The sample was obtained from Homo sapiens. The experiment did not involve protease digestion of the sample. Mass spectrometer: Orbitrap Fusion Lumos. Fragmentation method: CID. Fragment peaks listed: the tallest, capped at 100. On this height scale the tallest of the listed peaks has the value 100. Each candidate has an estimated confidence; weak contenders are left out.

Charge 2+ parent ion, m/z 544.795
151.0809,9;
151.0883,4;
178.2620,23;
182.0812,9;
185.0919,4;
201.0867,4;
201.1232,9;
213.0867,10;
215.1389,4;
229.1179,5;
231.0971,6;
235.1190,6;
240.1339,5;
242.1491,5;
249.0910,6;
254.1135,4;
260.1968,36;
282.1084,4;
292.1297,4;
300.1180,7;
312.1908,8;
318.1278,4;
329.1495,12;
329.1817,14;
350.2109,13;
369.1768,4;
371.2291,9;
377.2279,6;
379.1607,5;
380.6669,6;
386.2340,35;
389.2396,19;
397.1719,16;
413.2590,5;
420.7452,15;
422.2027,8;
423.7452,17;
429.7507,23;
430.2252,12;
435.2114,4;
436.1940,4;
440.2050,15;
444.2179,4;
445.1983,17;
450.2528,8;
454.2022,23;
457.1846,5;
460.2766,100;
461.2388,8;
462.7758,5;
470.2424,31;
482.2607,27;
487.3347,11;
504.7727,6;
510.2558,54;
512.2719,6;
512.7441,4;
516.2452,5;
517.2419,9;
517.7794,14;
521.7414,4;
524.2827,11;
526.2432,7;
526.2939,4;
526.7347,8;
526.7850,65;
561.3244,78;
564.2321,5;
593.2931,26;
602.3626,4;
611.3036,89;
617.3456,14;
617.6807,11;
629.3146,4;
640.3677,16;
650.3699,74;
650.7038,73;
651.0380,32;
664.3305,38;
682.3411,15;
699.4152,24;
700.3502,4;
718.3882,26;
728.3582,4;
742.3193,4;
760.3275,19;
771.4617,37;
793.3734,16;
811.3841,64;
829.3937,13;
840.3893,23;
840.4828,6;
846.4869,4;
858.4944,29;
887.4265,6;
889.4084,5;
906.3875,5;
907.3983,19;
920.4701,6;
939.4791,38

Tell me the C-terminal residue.
L/I (leucine or isoleucine).

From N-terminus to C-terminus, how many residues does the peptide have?
Peptide length = 10 residues.

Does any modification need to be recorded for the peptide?
The answer is no.

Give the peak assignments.
y2 = 260.1968, y3 = 389.2396, y4 = 460.2766, y5 = 561.3244, y7 = 771.4617, y7^2 = 386.2340, y8 = 858.4944, y8^2 = 429.7507, b2 = 231.0971, b3 = 318.1278, b6 = 629.3146, b7 = 700.3502, b8 = 829.3937, y3-H2O = 371.2291, y7-H2O^2 = 377.2279, y8-H2O = 840.4828, y8-H2O^2 = 420.7452, b2-H2O = 213.0867, b3-H2O = 300.1180, b4-H2O = 397.1719, b5-H2O = 510.2558, b6-H2O = 611.3036, b7-H2O = 682.3411, b8-H2O = 811.3841, b9-H2O = 939.4791, b9-H2O^2 = 470.2424, int. SP = 185.0919, int. AE = 201.0867, int. LT = 215.1389, int. PLT = 312.1908, int. AEK = 329.1817, int. PLTAE = 512.2719, int. PLTAEK = 640.3677

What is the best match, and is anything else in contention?
ETSPLTAEKL 99%

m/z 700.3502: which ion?
m/z 700.3502 is b7: the first 7 residues (ETSPLTA), charge 1+.